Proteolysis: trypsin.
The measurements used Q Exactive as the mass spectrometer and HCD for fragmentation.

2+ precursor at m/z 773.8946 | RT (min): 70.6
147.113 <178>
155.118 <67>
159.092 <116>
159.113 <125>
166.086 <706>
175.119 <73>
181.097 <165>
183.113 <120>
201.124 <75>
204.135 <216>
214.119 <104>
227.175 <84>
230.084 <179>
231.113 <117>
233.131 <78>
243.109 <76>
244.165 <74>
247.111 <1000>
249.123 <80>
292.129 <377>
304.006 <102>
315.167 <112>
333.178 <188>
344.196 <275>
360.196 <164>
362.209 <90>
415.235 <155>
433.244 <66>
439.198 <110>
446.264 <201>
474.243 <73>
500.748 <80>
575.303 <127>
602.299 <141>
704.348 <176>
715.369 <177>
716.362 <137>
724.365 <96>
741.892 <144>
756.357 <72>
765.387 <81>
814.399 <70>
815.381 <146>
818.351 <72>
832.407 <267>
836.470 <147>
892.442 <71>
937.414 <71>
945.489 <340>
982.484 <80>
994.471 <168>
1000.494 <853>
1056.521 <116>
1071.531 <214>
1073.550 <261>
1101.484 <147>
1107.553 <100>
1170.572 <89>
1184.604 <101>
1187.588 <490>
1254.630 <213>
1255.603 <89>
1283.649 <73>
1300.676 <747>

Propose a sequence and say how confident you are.
VM(ox)INQLQEELEGK, probability 0.99

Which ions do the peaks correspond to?
147.113: y1
183.113: b2-CH4SO
204.135: y2
243.109: NQ internal
247.111: b2
315.167: y3-H2O
333.178: y3
360.196: b3
446.264: y4
474.243: b4
575.303: y5
602.299: b5
704.348: y6
724.365: y12(2+)
741.892: precursor-CH4SO(2+)
765.387: precursor-NH3(2+)
814.399: y7-H2O
815.381: y7-NH3
832.407: y7
945.489: y8
1056.521: y9-NH3
1073.550: y9
1170.572: y10-NH3
1187.588: y10
1283.649: y11-NH3
1300.676: y11

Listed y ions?
y1, y2, y3, y4, y5, y6, y7, y8, y9, y10, y11 and y12.

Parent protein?
Golgin A4 (GOLGA4, A0A3Q1N365), residues 1841 to 1853.

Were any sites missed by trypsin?
The peptide contains none.

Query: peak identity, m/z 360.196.
The ion b3 gives the peak at m/z 360.196; it corresponds to the first 3 residues (VMI), charge 1+.